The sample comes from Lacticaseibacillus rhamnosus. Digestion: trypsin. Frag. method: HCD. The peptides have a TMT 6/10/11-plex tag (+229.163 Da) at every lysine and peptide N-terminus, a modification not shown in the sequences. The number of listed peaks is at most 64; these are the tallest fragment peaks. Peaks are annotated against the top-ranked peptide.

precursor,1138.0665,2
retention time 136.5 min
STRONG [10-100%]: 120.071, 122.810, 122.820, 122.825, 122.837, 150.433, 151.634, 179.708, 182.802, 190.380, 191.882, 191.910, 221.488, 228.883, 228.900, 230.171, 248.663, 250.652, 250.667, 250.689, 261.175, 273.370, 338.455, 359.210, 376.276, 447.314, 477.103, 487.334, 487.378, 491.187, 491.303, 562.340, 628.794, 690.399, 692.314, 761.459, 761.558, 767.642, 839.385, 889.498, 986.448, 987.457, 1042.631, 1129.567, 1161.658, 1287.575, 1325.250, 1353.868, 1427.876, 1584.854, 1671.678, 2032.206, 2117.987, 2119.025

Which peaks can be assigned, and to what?
y1 376.276; y2 447.314; y3 562.340; y5 690.399; y7 889.498; b1 359.210; b4 692.314; b5 839.385; b6 986.448; b9 1287.575; p-NH3++ 1129.567; whole tag 230.171; b6 13C 987.457

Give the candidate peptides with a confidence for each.
EMSDFFEATVAQGADAK (prob. 99%)